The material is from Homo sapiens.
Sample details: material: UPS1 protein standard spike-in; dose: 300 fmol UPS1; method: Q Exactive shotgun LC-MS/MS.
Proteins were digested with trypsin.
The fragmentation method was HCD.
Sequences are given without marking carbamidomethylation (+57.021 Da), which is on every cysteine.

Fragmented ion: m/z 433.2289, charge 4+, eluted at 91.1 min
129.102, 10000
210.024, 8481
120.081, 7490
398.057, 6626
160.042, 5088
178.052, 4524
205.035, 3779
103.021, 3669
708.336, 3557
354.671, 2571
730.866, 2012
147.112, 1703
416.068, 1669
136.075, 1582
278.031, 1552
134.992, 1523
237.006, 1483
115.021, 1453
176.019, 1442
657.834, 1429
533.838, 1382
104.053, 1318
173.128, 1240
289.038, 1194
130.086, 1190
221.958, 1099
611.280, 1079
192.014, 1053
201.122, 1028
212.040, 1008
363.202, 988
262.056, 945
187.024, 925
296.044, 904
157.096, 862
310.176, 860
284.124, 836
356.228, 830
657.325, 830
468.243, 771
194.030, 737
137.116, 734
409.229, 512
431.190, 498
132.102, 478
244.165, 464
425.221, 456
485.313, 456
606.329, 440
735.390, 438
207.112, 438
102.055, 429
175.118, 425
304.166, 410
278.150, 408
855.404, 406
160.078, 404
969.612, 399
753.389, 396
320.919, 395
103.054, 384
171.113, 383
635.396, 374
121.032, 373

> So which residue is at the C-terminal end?
Lysine, i.e. K.

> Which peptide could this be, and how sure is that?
{"IGVFSKDKFPGEFMK": "high"}

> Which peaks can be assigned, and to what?
129.102 is y1-H2O, 120.081 is imm(F), 708.336 is y6, 354.671 is y6++, 730.866 is y12++, 147.112 is y1, 104.053 is imm(M), 130.086 is y1-NH3, 611.280 is y5, 363.202 is internal FSK, 284.124 is internal PGE, 657.325 is y11++, 431.190 is internal FPGE, 425.221 is y3, 102.055 is imm(E), 304.166 is internal GVF, 278.150 is y2, 855.404 is y7, 171.113 is b2